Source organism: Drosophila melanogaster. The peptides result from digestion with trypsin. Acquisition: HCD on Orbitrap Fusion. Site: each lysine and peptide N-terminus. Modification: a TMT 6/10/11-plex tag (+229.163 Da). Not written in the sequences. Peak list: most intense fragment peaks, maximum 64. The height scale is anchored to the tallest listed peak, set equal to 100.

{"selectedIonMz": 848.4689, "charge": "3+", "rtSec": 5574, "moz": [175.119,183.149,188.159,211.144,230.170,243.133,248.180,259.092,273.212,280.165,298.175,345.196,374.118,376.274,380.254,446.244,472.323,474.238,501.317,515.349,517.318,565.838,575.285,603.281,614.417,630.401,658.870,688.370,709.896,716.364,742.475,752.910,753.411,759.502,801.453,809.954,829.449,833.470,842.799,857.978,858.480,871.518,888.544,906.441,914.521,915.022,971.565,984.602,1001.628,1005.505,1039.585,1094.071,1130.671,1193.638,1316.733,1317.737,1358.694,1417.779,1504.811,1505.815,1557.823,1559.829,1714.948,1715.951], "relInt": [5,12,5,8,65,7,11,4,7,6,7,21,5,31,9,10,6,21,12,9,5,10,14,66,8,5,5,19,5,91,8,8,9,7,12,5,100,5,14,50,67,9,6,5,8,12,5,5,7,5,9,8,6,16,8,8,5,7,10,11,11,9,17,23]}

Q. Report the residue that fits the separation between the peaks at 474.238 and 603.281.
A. The spacing of 129.043 matches glutamate (E), whose residue mass is 129.043.

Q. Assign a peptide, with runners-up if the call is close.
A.
1. DEELLPLSTGEELEQVRK (high)

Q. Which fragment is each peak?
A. 183.149 internal LP-CO; 211.144 internal LP; 230.170 whole tag; 243.133 internal EL; 259.092 internal EE; 280.165 internal PLS-H2O; 298.175 internal PLS; 345.196 b1; 376.274 y1; 380.254 y4++; 446.244 a2; 474.238 b2; 501.317 y6++; 515.349 y2-NH3; 565.838 y7++; 575.285 a3; 603.281 b3; 614.417 y3-NH3; 658.870 y9++; 688.370 a4; 716.364 b4; 742.475 y4-NH3; 752.910 y11++; 753.411 y11++ iso1; 759.502 y4; 801.453 a5; 829.449 b5; 842.799 prec-NH3+++; 857.978 y13++; 858.480 y13++ iso1; 871.518 y5-NH3; 888.544 y5; 914.521 y14++; 915.022 y14++ iso1; 984.602 y6-NH3; 1001.628 y6; 1039.585 b7; 1130.671 y7; 1316.733 y9; 1317.737 y9 iso1; 1417.779 y10; 1504.811 y11; 1505.815 y11 iso1; 1714.948 y13; 1715.951 y13 iso1